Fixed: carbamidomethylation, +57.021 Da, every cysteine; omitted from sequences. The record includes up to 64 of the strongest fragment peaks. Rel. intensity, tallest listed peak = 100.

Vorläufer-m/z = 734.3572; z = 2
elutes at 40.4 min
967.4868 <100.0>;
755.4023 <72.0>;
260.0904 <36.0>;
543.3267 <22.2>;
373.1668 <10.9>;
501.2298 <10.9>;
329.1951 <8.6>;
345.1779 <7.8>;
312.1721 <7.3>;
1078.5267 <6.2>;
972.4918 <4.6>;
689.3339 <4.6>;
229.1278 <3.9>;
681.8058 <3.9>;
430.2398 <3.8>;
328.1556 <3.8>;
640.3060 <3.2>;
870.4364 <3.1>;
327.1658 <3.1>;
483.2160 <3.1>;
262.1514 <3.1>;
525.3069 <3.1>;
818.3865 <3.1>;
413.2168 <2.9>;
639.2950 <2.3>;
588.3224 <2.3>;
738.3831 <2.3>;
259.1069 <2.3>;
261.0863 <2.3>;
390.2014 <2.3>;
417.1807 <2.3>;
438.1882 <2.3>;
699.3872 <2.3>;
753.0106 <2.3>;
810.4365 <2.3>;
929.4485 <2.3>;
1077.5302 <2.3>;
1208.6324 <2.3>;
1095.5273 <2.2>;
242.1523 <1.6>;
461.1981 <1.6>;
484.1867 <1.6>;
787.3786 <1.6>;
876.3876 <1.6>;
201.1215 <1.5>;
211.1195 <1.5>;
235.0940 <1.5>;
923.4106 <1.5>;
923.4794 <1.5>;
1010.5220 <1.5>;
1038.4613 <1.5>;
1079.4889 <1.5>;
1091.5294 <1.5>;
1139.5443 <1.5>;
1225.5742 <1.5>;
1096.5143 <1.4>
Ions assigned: 967.4868 (y9), 755.4023 (y7), 260.0904 (b3), 543.3267 (y5), 373.1668 (b4), 501.2298 (b5), 329.1951 (y3), 345.1779 (a4), 312.1721 (y3-NH3), 1078.5267 (y10-NH3), 430.2398 (y4), 870.4364 (y8), 483.2160 (b5-H2O), 525.3069 (y5-H2O), 413.2168 (y4-NH3), 639.2950 (internal-PDPDLT), 738.3831 (y7-NH3), 1077.5302 (y10-H2O), 1208.6324 (y11), 1095.5273 (y10), 242.1523 (internal-LQ), 1038.4613 (b10)
Peptide candidates:
  SGDLQPDPDLTPGR (very high, 99%)
Formula: C61H98N18O24
Calculated mass: 1466.7001 Da
Intensity explained: 80%
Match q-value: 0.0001
Observed mass: 1466.700 Da
Order taken from the database: S1-D3, P8-D9, P12-R14

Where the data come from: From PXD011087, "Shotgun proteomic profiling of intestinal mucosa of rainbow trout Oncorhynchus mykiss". The sample analysed here came from Oncorhynchus mykiss. The sample: material: posterior intestinal mucosa; treatment: Yersinia ruckeri biotype 1 (CSF007-82) bath exposure; time: 3 days post exposure; extract: FASP tryptic digest. Enzyme: trypsin. Recorded on TripleTOF 5600.